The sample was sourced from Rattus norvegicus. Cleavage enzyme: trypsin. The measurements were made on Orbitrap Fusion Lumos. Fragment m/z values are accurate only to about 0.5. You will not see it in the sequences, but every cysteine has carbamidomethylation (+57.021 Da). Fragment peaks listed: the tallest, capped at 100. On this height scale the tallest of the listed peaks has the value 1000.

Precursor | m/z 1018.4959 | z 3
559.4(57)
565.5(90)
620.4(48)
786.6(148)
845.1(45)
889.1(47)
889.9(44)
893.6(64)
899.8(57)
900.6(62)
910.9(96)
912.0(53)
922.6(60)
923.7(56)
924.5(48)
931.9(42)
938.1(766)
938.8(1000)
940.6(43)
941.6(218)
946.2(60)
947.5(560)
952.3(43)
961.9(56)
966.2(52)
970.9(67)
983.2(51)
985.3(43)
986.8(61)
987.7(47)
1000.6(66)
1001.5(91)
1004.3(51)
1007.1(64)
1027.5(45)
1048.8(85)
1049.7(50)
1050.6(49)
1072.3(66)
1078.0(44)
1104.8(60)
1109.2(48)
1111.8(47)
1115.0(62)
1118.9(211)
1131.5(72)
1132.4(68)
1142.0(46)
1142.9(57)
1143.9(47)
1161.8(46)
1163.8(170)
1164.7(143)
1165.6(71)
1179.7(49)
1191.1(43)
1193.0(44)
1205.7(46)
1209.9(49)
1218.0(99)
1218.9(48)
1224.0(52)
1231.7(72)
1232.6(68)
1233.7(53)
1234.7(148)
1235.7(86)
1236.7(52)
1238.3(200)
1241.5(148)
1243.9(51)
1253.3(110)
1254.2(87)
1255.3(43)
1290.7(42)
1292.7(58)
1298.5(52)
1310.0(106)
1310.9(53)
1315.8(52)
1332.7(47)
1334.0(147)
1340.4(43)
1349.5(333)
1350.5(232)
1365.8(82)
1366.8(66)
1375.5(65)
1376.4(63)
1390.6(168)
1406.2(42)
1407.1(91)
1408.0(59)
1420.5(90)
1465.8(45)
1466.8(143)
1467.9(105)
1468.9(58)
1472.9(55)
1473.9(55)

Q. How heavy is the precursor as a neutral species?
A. 3052.466 Da, the result of (m/z minus 1.00728) times 3.

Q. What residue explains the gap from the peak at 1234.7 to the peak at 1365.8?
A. Measured gap 131.1 versus residue mass 131.0: a match to methionine (M).

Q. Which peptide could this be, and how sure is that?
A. GSVLPDSDKKADCTITMADSDLLALMTGK
How sure: 99%

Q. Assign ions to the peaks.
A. 620.4 is y6, 1027.5 is b10, 1048.8 is y10, 1049.7 is y10 isotope, 1163.8 is y11, 1164.7 is y11 isotope, 1218.0 is b23 2+, 1234.7 is y12, 1235.7 is y12 isotope, 1253.3 is b24 2+, 1310.0 is b25 2+, 1349.5 is y25 2+, 1365.8 is y13, 1366.8 is y13 isotope, 1466.8 is y14, 1467.9 is y14 isotope

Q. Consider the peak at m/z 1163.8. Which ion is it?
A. m/z 1163.8 is due to y11, that is, the last 11 residues (DSDLLALMTGK), charge 1+.

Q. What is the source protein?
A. Sterol carrier protein 2 (Scp2, P11915), residues 483 to 511; number of other genes with the same peptide: 1.

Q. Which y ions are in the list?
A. y6, y10, y11, y12, y13, y14 and y25.

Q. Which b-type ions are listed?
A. b10, b23, b24 and b25.